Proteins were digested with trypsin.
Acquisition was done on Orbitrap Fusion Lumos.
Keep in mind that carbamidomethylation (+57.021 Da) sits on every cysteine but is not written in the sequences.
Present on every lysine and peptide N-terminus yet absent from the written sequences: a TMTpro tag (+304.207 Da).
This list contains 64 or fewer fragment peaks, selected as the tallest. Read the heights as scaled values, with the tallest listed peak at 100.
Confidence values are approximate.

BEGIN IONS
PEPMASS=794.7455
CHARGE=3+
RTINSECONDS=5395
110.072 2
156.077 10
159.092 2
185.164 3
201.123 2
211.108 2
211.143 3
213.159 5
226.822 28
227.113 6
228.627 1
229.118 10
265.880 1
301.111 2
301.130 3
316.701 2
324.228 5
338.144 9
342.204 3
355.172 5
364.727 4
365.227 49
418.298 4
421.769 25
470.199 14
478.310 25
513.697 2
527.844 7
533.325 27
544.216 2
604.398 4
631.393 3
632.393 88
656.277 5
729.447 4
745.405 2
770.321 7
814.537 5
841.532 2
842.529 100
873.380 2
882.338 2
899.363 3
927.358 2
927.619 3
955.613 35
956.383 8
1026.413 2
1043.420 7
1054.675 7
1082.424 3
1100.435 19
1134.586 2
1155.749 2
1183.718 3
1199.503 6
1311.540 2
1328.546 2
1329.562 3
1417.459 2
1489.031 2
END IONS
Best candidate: LDVPLLVEVGSGENWDQAH
Match confidence: 50%
Other contenders: IDVPLLVEVGSGENWDQAH (50%)
Mass alone cannot separate the I and L versions.
Measured neutral mass: 2381.215 Da
Fragment assignments under the best match: 842.529 b5+; 632.393 b3+; 955.613 b6+; 533.325 b2+; 1100.435 y10+; 470.199 y4+; 156.077 y1+; 229.118 int(VE); 338.144 y3-NH3+; 956.383 y8+; 1043.420 y9+; 770.321 y6+; 1054.675 b7+; 1199.503 y11+; 227.113 y2+; 355.172 y3+; 656.277 y5+; 814.537 a5+; 213.159 int(LV); 324.228 int(PLL); 418.298 b1+; 604.398 a3+; 729.447 b4+; 899.363 y7+; 1183.718 b8+; 1082.424 y10-H2O+; 211.143 int(PL); 185.164 int(LV-CO); 927.619 a6+; 301.130 int(NW); 342.204 int(LVE); 201.123 int(VE-CO); 513.697 y9-NH3++; 882.338 y7-NH3+; 1328.546 y12+; 211.108 int(VE-H2O); 544.216 int(NWDQ); 301.111 int(GEN); 110.072 imm(H); 159.092 imm(W)